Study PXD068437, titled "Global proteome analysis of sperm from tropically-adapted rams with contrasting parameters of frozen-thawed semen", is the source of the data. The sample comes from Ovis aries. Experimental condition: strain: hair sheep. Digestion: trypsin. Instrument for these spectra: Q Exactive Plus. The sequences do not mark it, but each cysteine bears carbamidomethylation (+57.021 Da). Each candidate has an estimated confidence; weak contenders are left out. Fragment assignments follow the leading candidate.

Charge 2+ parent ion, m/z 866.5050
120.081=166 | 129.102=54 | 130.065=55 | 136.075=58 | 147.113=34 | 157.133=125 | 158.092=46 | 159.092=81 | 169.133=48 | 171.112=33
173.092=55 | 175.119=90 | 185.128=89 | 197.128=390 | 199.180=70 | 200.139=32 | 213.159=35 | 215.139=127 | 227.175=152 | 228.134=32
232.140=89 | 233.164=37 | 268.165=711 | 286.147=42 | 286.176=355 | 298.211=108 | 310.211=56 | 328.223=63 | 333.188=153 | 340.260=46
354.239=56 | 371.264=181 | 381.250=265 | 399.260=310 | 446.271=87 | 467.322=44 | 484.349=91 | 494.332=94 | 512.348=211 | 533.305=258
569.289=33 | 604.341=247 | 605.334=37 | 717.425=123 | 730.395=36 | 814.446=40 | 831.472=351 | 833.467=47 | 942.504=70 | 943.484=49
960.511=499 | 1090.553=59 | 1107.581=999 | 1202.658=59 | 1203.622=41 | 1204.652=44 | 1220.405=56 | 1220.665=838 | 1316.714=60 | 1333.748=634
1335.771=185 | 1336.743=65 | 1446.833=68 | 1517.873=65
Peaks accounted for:
| m/z | ion |
|---|---|
| 175.119 | y1 |
| 232.140 | y2 |
| 333.188 | y3 |
| 446.271 | y4 |
| 533.305 | y5 |
| 604.341 | y6 |
| 717.425 | y7 |
| 831.472 | y8 |
| 960.511 | y9 |
| 1107.581 | y10 |
| 1220.665 | y11 |
| 1333.748 | y12 |
| 1446.833 | y13 |
| 1517.873 | y14 |
| 215.139 | b2 |
| 286.176 | b3 |
| 399.260 | b4 |
| 512.348 | b5 |
| 158.092 | y1-NH3 |
| 814.446 | y8-NH3 |
| 942.504 | y9-H2O |
| 943.484 | y9-NH3 |
| 1090.553 | y10-NH3 |
| 1202.658 | y11-H2O |
| 1316.714 | y12-NH3 |
| 197.128 | b2-H2O |
| 268.165 | b3-H2O |
| 381.250 | b4-H2O |
| 494.332 | b5-H2O |
| 371.264 | a4 |
| 484.349 | a5 |
| 157.133 | AI-CO internal |
| 173.092 | TA internal |
| 185.128 | AI internal |
| 199.180 | IL-CO internal |
| 200.139 | NL-CO internal |
| 227.175 | IL internal |
| 228.134 | NL internal |
| 298.211 | AIL internal |
| 340.260 | ILL internal |
| 120.081 | F immonium |
Plausible peptides:
  LTAILLFENLASLTGR (almost certain)
Mods: none
Calculated monoisotopic mass: 1730.9931 Da
Precursor mass error: +1.4 ppm
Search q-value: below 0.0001
Protein: Maestro heat like repeat family member 2B (MROH2B, A0AC11B5U8)
Residues: 1405-1420
Protein's organism: Ovis aries